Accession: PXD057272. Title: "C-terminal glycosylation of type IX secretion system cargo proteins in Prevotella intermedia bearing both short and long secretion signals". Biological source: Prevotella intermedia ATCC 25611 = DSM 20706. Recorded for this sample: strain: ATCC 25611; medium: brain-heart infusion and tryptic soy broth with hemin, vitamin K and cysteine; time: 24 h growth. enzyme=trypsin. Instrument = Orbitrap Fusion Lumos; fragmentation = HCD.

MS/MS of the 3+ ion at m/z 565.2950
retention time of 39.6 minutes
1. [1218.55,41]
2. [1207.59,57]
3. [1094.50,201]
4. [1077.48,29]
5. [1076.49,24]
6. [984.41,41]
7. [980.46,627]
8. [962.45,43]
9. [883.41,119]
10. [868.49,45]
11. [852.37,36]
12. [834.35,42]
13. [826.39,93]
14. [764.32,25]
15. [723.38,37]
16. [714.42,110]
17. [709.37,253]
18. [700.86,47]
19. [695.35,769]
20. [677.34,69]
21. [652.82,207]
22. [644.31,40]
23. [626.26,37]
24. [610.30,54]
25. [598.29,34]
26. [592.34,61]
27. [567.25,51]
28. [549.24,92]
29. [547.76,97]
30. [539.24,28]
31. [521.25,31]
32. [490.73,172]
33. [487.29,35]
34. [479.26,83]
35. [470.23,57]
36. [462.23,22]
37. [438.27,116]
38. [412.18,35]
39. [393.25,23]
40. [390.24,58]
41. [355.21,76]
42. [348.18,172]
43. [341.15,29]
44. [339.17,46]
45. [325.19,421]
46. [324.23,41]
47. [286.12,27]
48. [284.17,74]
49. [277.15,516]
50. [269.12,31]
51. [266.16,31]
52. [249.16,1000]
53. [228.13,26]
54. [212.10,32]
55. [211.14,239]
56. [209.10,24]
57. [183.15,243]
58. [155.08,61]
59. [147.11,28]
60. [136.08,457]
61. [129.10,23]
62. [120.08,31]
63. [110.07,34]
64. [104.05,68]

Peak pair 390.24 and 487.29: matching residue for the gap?
Between the peaks lies a gap of 97.05, matching proline (P), for which the residue mass is 97.05.

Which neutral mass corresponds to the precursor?
The value is 1692.863 Da, the product of (m/z − 1.00728) and 3.

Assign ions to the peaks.
147.11 (y1 +K) | 284.17 (y2 +H) | 355.21 (y3 +A) | 470.23 (y4 +D) | 598.29 (y5 +Q) | 695.35 (y6 +P) | 348.18 (y6^2) | 826.39 (y7 +M) | 883.41 (y8 +G) | 980.46 (y9 +P) | 490.73 (y9^2) | 1094.50 (y10 +N) | 547.76 (y10^2) | 1207.59 (y11 +I) | 652.82 (y12^2 +P) | 709.37 (y13^2 +L) | 277.15 (b2 +YI) | 390.24 (b3 +L) | 487.29 (b4 +P) | 714.42 (b6 +IN) | 868.49 (b8 +PG) | 129.10 (y1-H2O) | 266.16 (y2-H2O) | 677.34 (y6-H2O) | 339.17 (y6-H2O^2) | 962.45 (y9-H2O) | 1076.49 (y10-H2O) | 1077.48 (y10-NH3) | 539.24 (y10-NH3^2) | 644.31 (y12-NH3^2) | 700.86 (y13-NH3^2) | 249.16 (a2) | 155.08 (int PG) | 183.15 (int LP-CO) | 209.10 (int AH) | 211.14 (int LP) | 212.10 (int NP) | 228.13 (int IN) | 269.12 (int NPG) | 286.12 (int PGM) | 324.23 (int ILP) | 325.19 (int PIN) | 341.15 (int PQD) | 412.18 (int PQDA) | 438.27 (int LPIN) | 479.26 (int PINPG) | 549.24 (int PQDAH) | 610.30 (int PINPGM) | 626.26 (int PGMPQD) | 104.05 (M immonium) | 110.07 (H immonium) | 136.08 (Y immonium)

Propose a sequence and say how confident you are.
YILPINPGMPQDAHK
Estimated probability: 0.99